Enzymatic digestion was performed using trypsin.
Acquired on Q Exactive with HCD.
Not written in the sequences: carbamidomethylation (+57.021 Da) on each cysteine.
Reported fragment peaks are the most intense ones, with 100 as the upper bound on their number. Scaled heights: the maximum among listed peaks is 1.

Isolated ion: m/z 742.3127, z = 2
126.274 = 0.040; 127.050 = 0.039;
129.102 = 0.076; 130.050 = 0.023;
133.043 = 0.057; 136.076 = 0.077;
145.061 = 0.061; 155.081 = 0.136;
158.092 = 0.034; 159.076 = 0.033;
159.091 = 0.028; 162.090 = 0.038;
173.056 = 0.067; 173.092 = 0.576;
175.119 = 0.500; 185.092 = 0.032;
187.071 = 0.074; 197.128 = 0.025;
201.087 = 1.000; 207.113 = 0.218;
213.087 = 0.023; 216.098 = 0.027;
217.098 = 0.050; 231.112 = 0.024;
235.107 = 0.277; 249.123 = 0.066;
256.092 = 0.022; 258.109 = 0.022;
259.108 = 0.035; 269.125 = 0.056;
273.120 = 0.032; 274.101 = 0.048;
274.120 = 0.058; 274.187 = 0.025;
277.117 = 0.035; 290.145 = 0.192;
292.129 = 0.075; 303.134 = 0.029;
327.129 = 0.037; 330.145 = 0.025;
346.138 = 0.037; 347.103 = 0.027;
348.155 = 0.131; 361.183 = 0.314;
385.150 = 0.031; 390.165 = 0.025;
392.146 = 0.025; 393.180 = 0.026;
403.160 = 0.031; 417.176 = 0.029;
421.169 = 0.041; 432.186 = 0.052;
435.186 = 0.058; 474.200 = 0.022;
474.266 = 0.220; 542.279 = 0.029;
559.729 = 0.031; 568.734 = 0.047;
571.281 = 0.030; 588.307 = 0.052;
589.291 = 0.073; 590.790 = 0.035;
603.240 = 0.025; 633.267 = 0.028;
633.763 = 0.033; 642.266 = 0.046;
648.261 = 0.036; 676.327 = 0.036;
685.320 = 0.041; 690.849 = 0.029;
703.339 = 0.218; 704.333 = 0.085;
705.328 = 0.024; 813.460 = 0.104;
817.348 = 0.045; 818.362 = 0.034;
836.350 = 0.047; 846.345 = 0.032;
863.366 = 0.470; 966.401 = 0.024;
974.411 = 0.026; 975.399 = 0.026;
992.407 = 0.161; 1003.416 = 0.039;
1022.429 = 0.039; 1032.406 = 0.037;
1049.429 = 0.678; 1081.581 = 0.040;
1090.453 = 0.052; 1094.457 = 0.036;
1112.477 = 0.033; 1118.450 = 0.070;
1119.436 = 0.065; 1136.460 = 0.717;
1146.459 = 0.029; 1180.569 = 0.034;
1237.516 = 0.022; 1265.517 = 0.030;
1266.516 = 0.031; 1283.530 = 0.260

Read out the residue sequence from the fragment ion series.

The precursor's neutral mass is 1482.611 Da, given m/z 742.3127 and charge 2+.

Stepping through the y ions from the C-terminus, beginning from water plus a proton (19.018):
y1 175.119: +156.101 = R
y2 290.145: +115.026 = D
y3 361.183: +71.038 = A
y4 474.266: +113.083 = L/I
y5 588.307: +114.041 = N
y6 703.339: +115.032 = tentatively D
y7 863.366: +160.027 = C(+57.02)
y8 992.407: +129.041 = E
y9 1049.429: +57.022 = G
y10 1136.460: +87.031 = S
y11 1283.530: +147.070 = F
From the final y ion to the full peptide (MH+): 200.09 = a gap that fits A + E (order open)

b ions: N-terminus first, starting mass one proton (1.007):
b2 201.087: +200.080 = a gap that fits A + E (order open)
b3 348.155: +147.068 = F
b4 435.186: +87.031 = S

Together the steps give [gap 200.080]FSGEC[gap 115.032]NLADR, with each open stretch written as its mass. Read L as L or I.

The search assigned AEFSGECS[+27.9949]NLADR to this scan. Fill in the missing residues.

Gap 200.080 -> AE (200.080)
Gap 115.032 -> S[+27.9949] (115.027)
Calculated mass 1482.605 Da; observed 1482.611 Da.

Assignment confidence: 0.90
Peak assignments:
127.050,internal SG-H2O
133.043,imm C(cam)
145.061,internal SG
158.092,y1-NH3
159.076,internal GE-CO
173.092,a2
175.119,y1
187.071,internal GE
201.087,b2
207.113,internal FS-CO
217.098,internal FS-H2O
235.107,internal FS
249.123,internal EF-CO
256.092,internal SGE-H2O
259.108,internal EF-H2O
273.120,y2-NH3
274.101,internal SGE
274.120,internal FSG-H2O
277.117,internal EF
290.145,y2
292.129,internal FSG
330.145,b3-H2O
347.103,internal GEC
348.155,b3
361.183,y3
417.176,b4-H2O
421.169,internal EFSG
432.186,y7^2
435.186,b4
474.200,b5-H2O
474.266,y4
559.729,y10-H2O^2
568.734,y10^2
571.281,y5-NH3
588.307,y5
603.240,b6-H2O
633.267,y11-H2O^2
642.266,y11^2
685.320,y6-H2O
703.339,y6
846.345,y7-NH3
863.366,y7
992.407,y8
1032.406,y9-NH3
1049.429,y9
1118.450,y10-H2O
1119.436,y10-NH3
1136.460,y10
1265.517,y11-H2O
1266.516,y11-H2O M+1
1283.530,y11